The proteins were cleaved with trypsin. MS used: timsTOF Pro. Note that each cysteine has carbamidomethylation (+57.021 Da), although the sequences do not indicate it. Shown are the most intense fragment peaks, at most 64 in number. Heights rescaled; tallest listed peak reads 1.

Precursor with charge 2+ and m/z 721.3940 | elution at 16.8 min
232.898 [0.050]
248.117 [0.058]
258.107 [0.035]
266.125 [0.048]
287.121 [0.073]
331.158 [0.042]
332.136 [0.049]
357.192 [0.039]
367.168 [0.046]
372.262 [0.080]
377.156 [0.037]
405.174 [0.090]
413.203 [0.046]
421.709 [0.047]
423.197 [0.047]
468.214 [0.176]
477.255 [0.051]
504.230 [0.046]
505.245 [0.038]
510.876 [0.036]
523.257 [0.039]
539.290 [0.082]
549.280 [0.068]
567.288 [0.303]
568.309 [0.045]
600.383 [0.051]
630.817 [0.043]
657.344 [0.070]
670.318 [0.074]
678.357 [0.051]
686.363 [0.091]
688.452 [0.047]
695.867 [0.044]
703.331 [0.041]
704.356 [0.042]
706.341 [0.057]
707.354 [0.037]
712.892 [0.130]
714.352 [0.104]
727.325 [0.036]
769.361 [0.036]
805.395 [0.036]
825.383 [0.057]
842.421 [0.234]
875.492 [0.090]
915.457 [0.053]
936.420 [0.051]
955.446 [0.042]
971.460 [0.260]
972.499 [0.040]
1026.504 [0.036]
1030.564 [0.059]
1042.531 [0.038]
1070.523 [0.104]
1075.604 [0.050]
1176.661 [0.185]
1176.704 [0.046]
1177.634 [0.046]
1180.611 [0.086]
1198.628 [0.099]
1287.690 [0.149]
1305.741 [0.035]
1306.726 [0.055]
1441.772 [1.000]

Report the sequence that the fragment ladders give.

With m/z 721.3940 and charge 2+, the precursor has a neutral mass of 1440.773 Da.

y ladder (C-terminus first), start = water + proton (19.018):
y? 372.262: +353.244 = a stretch that the mass alone does not identify
y? 600.383: +228.121 = a gap that fits D + L/I, or E + V (order open)
y? 875.492: +275.109 = a gap that fits F + Q, or M(+15.99) + Q (order open)
y? 1075.604: +200.112 = a gap that fits L/I + S, or T + V (order open)
y? 1176.661: +101.057 = T
Subtracting the last y ion from MH+: 265.12 = a gap that fits H + Q (order open)

b ions: N-terminus first, starting mass one proton (1.007):
b2 266.125: +265.118 = a gap that fits H + Q (order open)
b3 367.168: +101.043 = T
b4 468.214: +101.046 = T
b5 567.288: +99.074 = V
b6 714.352: +147.064 = F
b7 842.421: +128.069 = Q
b8 971.460: +129.039 = E
b9 1070.523: +99.063 = V
b10 1198.628: +128.105 = K
Last b ion to whole peptide (MH+, less water): 225.14 = a gap that fits K + P (order open)

What the steps support is [gap 265.118]TTVFQEVK[gap 225.14]; they leave the rest open.

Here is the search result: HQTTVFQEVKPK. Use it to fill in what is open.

265.118: HQ, 265.117 by calculation
225.14: PK, 225.148 by calculation
Peptide mass: 1440.773 Da (calculated).

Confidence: 99%
Ions assigned: [(248.117, "b2-H2O"), (258.107, "QE internal"), (266.125, "b2"), (367.168, "b3"), (372.262, "y3"), (405.174, "FQE internal"), (413.203, "b7-NH3 2+"), (421.709, "b7 2+"), (468.214, "b4"), (539.290, "a5"), (549.280, "b5-H2O"), (567.288, "b5"), (600.383, "y5"), (686.363, "a6"), (712.892, "precursor-NH3 2+"), (714.352, "b6"), (825.383, "b7-NH3"), (842.421, "b7"), (875.492, "y7"), (971.460, "b8"), (1042.531, "a9"), (1070.523, "b9"), (1075.604, "y9"), (1176.661, "y10"), (1180.611, "b10-H2O"), (1198.628, "b10"), (1287.690, "y11-NH3"), (1441.772, "precursor")]